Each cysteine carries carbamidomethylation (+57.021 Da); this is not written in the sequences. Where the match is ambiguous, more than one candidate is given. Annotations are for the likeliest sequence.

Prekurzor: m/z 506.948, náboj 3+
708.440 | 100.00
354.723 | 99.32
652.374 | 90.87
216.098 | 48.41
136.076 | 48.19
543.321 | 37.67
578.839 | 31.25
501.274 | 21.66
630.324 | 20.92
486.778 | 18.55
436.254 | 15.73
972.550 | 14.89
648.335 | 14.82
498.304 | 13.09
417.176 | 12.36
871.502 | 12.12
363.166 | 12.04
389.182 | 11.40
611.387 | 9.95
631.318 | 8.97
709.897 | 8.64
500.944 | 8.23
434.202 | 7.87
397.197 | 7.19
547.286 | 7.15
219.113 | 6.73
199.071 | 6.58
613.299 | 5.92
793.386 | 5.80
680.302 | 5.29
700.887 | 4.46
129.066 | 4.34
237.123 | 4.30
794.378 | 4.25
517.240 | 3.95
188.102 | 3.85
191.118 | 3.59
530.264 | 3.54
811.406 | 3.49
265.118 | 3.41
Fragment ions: 498.304: y4, 611.387: y5, 708.440: y6, 354.723: y6++, 871.502: y7, 436.254: y7++, 972.550: y8, 486.778: y8++, 543.321: y9++, 578.839: y10++, 652.374: y11++, 216.098: b2, 363.166: b3, 434.202: b4, 547.286: b5, 648.335: b6, 811.406: b7, 630.324: b11++, 700.887: y12-NH3++, 199.071: b2-NH3, 417.176: b4-NH3, 530.264: b5-NH3, 793.386: b7-H2O, 794.378: b7-NH3, 188.102: a2, 500.944: precursor-H2O+++, 501.274: precursor-NH3+++, 191.118: internal-FA-CO, 219.113: internal-FA, 237.123: internal-TY-CO, 265.118: internal-TY, 136.076: Y immonium
Top hit: TNFAITYPITHLK, near certain, 99%
Elemental formula: C72H111N17O19
Residues the ladder does not order: T1-N2, T10-H11, L12-K13

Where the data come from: Sample conditions: run type: standard. Fragmentation | HCD. Source: synthetic peptides.